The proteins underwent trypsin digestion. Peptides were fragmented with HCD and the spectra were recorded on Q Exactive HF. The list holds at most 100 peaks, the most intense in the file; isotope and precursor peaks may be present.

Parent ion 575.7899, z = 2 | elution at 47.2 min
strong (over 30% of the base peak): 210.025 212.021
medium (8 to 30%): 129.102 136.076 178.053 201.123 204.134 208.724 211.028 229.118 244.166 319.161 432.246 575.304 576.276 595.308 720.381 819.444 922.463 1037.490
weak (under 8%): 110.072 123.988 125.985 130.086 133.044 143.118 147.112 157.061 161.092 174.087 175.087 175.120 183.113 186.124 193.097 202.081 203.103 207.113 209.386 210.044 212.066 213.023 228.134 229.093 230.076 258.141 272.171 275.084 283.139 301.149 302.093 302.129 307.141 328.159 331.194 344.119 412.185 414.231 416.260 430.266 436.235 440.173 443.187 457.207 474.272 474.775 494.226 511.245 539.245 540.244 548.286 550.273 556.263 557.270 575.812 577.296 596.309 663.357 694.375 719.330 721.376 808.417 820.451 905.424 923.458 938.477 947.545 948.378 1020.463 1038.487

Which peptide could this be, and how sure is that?
IDNNVYLN(deam)GK, 99%

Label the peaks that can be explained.
ion	m/z
y_1	147.112
y_2	204.134
y_3	319.161
y_4	432.246
y_5	595.308
y_6	694.375
y_7	808.417
y_8	922.463
y_9	1037.490
b_2	229.118
b_4	457.207
b_5	556.263
b_6	719.330
y_1-H2O	129.102
y_1-NH3	130.086
y_2-H2O	186.124
y_3-H2O	301.149
y_3-NH3	302.129
y_4-H2O	414.231
y_8-NH3	905.424
y_9-NH3	1020.463
b_4-NH3	440.173
b_5-NH3	539.245
a_2	201.123
internal-NNV	328.159
internal-DNN	344.119
internal-DNNV	443.187
immonium Y	136.076
b_5 isotope	557.270
y_5 isotope	596.309
y_9 isotope	1038.487

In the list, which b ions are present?
b2, b4, b5 and b6.